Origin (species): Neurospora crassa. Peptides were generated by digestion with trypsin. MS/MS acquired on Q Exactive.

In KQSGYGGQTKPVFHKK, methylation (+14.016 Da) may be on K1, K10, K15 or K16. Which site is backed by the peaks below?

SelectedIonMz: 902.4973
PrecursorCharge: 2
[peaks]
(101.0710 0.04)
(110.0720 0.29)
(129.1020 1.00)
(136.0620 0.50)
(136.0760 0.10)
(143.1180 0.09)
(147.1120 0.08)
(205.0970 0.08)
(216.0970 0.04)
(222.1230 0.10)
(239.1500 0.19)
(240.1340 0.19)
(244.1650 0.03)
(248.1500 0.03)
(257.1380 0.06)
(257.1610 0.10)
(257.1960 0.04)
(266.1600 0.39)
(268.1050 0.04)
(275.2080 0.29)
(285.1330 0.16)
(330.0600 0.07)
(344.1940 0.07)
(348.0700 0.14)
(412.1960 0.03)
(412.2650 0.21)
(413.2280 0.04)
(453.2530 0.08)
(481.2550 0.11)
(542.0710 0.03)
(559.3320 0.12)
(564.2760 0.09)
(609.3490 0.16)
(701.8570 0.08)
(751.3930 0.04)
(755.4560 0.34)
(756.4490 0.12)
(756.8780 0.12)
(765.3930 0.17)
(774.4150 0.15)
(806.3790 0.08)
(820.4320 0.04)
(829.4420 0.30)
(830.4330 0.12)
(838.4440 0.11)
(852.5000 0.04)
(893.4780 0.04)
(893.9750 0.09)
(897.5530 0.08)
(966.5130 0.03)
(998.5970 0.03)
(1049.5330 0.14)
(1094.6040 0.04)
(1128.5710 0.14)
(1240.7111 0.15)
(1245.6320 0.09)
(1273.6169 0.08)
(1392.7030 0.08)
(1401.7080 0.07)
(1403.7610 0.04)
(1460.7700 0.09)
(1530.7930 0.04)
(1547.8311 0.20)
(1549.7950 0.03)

The location is K10: KQSGYGGQTK(me)PVFHKK. The fragment evidence, y2 at 275.2080, y3 at 412.2650 and y6 at 755.4560, agrees with K10 but not with K15. The ions y2 at 275.2080, y3 at 412.2650 and y6 at 755.4560 fit K10 and not K16. Looking at y14++ at 774.4150, y11 at 1240.7111 and y14 at 1547.8311, the match is with K10, not with K1.

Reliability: 0.90
Assigned peaks: 101.0710 imm. Q | 110.0720 imm. H | 129.1020 y1-H2O | 136.0760 imm. Y | 147.1120 y1 | 216.0970 int(QS) | 239.1500 b2-H2O | 240.1340 b2-NH3 | 244.1650 int(TK(me)) | 257.1380 int(FH-CO) | 257.1610 b2 | 257.1960 y2-H2O | 266.1600 int(HK) | 275.2080 y2 | 285.1330 int(FH) | 344.1940 b3 | 412.2650 y3 | 413.2280 int(FHK) | 481.2550 int(PVFH) | 559.3320 y4 | 564.2760 b5 | 609.3490 int(PVFHK) | 755.4560 y6 | 756.8780 b14-NH3++ | 765.3930 b14++ | 774.4150 y14++ | 806.3790 b8 | 820.4320 b15-H2O++ | 829.4420 b15++ | 838.4440 y15++ | 893.4780 parent-H2O++ | 893.9750 parent-NH3++ | 897.5530 y7 | 998.5970 y8 | 1049.5330 b10 | 1128.5710 b11-H2O | 1240.7111 y11 | 1392.7030 b13 | 1403.7610 y12 | 1530.7930 y14-NH3 | 1547.8311 y14